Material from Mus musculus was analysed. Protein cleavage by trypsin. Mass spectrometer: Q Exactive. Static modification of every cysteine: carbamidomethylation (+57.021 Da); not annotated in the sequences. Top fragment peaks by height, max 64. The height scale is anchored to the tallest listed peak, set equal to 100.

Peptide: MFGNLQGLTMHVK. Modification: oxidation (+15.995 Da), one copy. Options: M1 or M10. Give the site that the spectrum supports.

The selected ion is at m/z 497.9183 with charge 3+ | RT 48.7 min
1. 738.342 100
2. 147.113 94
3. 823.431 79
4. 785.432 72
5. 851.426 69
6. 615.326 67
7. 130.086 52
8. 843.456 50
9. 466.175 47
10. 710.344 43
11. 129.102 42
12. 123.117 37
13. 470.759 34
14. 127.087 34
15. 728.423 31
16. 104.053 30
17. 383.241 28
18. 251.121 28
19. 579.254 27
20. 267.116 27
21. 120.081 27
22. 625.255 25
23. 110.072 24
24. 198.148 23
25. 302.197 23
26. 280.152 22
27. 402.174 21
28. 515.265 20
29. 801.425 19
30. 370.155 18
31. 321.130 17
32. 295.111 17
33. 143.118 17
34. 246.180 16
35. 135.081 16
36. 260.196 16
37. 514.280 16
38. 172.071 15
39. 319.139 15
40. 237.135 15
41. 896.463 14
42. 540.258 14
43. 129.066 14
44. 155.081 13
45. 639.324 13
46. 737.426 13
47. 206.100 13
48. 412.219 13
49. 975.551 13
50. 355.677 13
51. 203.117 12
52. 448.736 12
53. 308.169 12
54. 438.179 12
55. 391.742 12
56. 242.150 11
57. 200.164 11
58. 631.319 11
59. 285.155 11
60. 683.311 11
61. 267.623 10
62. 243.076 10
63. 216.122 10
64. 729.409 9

The peptide is M[Oxidation]FGNLQGLTMHVK, with the modification on M1. Looking at b4 at 466.175, y5 at 615.326 and y7 at 785.432, the match is with M1, not with M10.

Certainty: confident, 99%
Peak identities:
y1	147.113
y2	246.180
y3	383.241
y4	514.280
y5	615.326
y5^2+	308.169
y7	785.432
b2	295.111
b4	466.175
b5	579.254
y1-H2O	129.102
y1-NH3	130.086
y8-NH3	896.463
y8-NH3^2+	448.736
b4-CH4SO	402.174
a2	267.116
a4	438.179
int GNL	285.155
int FGN	319.139
int TMH	370.155
imm(M)	104.053
imm(H)	110.072
imm(F)	120.081